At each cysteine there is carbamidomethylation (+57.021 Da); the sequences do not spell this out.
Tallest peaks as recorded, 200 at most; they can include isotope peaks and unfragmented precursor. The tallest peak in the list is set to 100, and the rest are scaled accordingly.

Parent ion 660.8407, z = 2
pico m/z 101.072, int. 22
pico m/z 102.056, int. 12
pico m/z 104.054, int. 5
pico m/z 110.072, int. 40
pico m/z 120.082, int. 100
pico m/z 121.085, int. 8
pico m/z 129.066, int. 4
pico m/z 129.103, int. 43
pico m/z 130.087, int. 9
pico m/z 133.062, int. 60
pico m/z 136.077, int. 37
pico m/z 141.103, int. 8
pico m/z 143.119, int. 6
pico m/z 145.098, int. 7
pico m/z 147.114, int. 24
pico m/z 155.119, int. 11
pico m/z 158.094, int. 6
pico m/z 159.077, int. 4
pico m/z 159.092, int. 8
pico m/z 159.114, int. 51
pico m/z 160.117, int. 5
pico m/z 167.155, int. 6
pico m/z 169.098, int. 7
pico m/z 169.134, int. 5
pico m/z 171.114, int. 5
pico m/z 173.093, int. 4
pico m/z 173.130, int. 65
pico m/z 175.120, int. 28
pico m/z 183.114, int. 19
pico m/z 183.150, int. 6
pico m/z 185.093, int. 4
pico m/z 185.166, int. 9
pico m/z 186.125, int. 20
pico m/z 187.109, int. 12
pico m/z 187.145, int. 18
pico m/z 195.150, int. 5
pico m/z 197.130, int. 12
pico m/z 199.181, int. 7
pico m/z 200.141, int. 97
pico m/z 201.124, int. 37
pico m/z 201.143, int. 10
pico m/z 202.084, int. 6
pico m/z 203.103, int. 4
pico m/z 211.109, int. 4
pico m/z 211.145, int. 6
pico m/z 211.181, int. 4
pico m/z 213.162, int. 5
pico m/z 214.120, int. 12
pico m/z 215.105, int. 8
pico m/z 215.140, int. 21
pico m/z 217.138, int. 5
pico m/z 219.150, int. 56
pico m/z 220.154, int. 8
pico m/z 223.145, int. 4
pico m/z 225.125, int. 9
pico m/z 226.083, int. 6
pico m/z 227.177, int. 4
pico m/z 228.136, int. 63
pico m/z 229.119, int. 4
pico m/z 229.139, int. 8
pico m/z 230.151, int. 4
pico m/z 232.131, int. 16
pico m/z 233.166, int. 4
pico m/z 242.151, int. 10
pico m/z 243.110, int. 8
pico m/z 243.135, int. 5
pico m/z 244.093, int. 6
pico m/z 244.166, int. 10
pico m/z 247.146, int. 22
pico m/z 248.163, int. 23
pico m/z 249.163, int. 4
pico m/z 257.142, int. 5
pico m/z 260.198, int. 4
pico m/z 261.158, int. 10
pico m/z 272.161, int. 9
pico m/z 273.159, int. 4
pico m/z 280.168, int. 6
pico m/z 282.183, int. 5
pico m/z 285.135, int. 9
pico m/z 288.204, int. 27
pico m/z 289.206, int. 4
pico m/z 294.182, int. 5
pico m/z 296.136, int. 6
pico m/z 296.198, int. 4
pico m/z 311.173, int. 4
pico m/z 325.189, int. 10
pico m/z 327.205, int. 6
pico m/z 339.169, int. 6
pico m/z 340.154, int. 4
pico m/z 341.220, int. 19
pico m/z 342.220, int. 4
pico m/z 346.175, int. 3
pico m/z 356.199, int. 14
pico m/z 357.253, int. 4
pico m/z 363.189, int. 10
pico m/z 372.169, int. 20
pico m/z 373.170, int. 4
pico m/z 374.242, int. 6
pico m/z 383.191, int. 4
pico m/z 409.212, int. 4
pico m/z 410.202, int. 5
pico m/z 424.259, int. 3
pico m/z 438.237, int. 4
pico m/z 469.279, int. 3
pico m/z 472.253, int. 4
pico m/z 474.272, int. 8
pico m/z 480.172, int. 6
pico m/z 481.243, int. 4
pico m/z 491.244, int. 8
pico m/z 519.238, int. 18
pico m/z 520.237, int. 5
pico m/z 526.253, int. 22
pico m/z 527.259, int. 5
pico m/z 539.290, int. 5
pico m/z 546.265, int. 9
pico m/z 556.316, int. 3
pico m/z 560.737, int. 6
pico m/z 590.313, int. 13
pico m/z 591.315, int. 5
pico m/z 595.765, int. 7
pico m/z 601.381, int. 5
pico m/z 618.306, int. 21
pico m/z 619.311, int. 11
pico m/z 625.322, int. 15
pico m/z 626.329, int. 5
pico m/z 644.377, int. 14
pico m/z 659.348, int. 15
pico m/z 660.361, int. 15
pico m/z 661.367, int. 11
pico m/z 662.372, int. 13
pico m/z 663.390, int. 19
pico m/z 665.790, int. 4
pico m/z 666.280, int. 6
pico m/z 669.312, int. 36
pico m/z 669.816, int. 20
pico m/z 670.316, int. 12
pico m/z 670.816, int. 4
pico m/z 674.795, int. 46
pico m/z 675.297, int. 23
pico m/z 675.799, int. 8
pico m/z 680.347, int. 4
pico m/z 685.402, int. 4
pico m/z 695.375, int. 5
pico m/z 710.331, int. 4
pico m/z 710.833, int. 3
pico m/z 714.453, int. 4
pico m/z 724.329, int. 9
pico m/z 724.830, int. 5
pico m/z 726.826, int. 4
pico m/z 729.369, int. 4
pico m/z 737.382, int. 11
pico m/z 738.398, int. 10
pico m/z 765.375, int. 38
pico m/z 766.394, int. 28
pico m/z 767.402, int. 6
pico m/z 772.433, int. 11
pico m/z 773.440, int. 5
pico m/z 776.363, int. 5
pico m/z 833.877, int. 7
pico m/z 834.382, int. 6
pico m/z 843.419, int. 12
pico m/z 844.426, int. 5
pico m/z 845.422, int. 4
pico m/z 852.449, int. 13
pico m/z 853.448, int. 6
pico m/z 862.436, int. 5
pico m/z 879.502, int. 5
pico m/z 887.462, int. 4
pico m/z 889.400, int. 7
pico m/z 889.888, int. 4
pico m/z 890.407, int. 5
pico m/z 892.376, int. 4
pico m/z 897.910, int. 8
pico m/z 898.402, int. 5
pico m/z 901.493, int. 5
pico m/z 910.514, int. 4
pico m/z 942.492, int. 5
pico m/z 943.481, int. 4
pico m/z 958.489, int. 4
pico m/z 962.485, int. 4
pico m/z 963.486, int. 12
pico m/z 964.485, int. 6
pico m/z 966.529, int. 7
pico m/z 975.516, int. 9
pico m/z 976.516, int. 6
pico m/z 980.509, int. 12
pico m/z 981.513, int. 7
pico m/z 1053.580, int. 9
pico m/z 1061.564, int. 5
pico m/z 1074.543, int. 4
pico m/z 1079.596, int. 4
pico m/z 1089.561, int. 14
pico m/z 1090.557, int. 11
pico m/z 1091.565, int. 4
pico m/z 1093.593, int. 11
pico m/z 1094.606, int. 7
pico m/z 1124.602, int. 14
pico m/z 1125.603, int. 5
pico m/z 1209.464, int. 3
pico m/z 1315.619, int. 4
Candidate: FVYAHFPINVN
Posterior probability: 0.85
Alternative assignments: other - 0.15
Molecular formula: C65H89N15O15
Monoisotopic mass: 1319.6663 Da
Precursor error: +0.4 ppm
Matched intensity: 27%
Source protein: Large ribosomal subunit protein uL6 (RPL9B, Q5AEN2)
Termini: one end was not made by the enzyme
Residues whose order the peaks leave open: F1-V2, Y3-A4
Peak annotations: {"110.07": "immonium H", "120.08": "immonium F", "121.09": "immonium F 13C", "133.06": "y1", "136.08": "immonium Y", "214.12": "y2-H2O", "215.11": "y2-NH3", "219.15": "a2", "220.15": "a2 13C", "232.13": "y2", "247.15": "b2", "325.19": "int. PIN", "327.21": "int. INV", "346.18": "y3", "372.17": "int. YAH", "373.17": "int. YAH 13C", "383.19": "b6²⁺", "424.26": "int. PINV", "481.24": "b4", "519.24": "int. YAHF", "520.24": "int. YAHF 13C", "539.29": "y5-NH3", "556.32": "y5", "590.31": "a5", "591.32": "a5 13C", "618.31": "b5", "619.31": "b5 13C", "737.38": "a6", "765.38": "b6", "862.44": "b7", "975.52": "b8", "976.52": "b8 13C", "1061.56": "a9", "1074.54": "y9", "1089.56": "b9", "1090.56": "b9 13C", "1091.57": "b9 13C2"}

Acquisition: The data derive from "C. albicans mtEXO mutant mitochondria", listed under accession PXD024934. Taxon: Candida albicans. Sample conditions: material: isolated mitochondria; extract: FASP trypsin digest. Digested with trypsin. MS instrument: LTQ Orbitrap Elite | fragmentation: HCD.